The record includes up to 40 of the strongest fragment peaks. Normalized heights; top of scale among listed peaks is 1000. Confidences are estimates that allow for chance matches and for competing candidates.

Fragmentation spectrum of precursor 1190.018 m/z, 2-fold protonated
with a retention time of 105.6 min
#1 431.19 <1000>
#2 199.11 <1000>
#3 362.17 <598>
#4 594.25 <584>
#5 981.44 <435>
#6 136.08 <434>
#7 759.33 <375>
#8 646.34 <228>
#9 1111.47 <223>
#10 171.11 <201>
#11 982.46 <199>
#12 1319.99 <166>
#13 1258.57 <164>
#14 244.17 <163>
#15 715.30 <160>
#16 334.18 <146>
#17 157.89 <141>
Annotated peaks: 244.17 -> y2, 646.34 -> y6, 981.44 -> y9, 199.11 -> b2, 362.17 -> b3, 759.33 -> b6, 431.19 -> b4-H2O, 594.25 -> b5-H2O, 171.11 -> a2, 334.18 -> a3, 136.08 -> imm(Y)
Ranking:
1. [Delta:H(2)C(2)]-TAYSYFYEAFEGYDSIDSPK	0.40
2. something else	0.60
Neutral mass: 2378.021 Da

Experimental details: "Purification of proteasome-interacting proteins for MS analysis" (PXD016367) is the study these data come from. The sample material stems from Homo sapiens. Sample conditions: strain: HCT116; material: cells; genotype: PSMD6-EGFP-3xFLAG knock-in (homozygous); treatment: formaldehyde cross-linking 0.2%; extract: anti-FLAG pull-down, FLAG peptide elution. Peptides were produced with trypsin as the protease. Recorded with HCD fragmentation (instrument: Q Exactive).